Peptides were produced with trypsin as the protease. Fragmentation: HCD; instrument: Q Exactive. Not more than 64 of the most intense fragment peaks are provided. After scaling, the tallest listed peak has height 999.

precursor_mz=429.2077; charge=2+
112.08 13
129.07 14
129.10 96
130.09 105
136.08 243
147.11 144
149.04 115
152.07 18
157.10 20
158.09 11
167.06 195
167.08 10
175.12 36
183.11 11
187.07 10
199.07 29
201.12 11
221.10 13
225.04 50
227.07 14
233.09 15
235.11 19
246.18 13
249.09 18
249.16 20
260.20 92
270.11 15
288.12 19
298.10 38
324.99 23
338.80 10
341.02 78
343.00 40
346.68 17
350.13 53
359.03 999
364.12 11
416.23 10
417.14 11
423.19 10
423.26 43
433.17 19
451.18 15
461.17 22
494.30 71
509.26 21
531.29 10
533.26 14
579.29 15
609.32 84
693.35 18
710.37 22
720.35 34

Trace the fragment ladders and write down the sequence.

Precursor m/z 429.2077 at 2+ works out to 856.401 Da neutral mass.

y ions, from the C-terminus, starting at water plus a proton (19.018):
y1 147.11: +128.09 = K
y2 260.20: +113.09 = L/I
y3 423.26: +163.06 = Y
y4 494.30: +71.04 = A
y5 609.32: +115.02 = D
y6 710.37: +101.05 = T
Subtracting the last y ion from MH+: 147.04 = M(+15.99)

b-ion ladder, read starting at the N-terminus, from a single proton (1.007):
b2 249.09: +248.08 = perhaps M(+15.99) + T (order unknown)
b3 364.12: +115.03 = D

The peptide matched here is M(ox)TDAYIK; its mass is calculated as 856.400 Da. The steps do not tell L from I, so the letters chosen there are not shown by the ladders.

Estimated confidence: secure
Interpreted peaks:
136.08,immonium Y
147.11,y1+
130.09,y1-NH3+
129.10,y1-H2O+
260.20,y2+
609.32,y5+
494.30,y4+
350.13,DAY internal
423.26,y3+
710.37,y6+
288.12,TDA internal
693.35,y6-NH3+
249.09,b2+
346.68,y6-H2O++
270.11,TDA-H2O internal
451.18,TDAY internal
221.10,a2+
417.14,b4-H2O+
364.12,b3+